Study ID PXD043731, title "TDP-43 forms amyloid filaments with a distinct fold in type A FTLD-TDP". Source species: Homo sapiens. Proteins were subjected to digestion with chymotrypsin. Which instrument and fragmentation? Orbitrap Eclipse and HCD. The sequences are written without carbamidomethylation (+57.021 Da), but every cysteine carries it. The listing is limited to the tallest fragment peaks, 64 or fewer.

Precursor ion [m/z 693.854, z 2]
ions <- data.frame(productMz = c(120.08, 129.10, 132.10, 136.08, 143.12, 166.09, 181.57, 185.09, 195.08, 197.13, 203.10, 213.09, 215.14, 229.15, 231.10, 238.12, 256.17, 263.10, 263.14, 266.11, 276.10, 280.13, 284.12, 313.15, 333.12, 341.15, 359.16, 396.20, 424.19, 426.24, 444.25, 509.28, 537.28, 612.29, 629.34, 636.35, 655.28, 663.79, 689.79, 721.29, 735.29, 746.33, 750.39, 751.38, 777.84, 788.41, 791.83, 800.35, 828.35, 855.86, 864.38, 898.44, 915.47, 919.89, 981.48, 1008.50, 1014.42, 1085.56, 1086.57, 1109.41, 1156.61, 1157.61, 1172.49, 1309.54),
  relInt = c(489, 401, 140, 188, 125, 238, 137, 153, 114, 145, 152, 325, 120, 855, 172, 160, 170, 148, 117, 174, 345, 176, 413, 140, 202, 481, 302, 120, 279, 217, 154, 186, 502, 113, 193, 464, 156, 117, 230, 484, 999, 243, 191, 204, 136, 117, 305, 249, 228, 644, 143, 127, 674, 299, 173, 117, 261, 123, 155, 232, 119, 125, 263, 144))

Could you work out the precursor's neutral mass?
In daltons, 1385.693, from (m/z − 1.00728) × 2.

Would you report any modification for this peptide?
No modification to report.

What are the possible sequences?
1. ETAGIGASAHLVNF (99%)

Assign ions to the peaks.
y(1) 166.09
y(2) 280.13
y(5) 629.34
y(9) 915.47
y(11) 1085.56
y(12) 1156.61
b(2) 231.10
b(4) 359.16
b(11) 1008.50
y(2)-NH3 263.10
y(9)-NH3 898.44
b(2)-H2O 213.09
b(3)-H2O 284.12
b(4)-H2O 341.15
a(2) 203.10
imm F 120.08
y(11) iso1 1086.57
y(12) iso1 1157.61

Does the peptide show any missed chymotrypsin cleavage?
1 missed: after L11.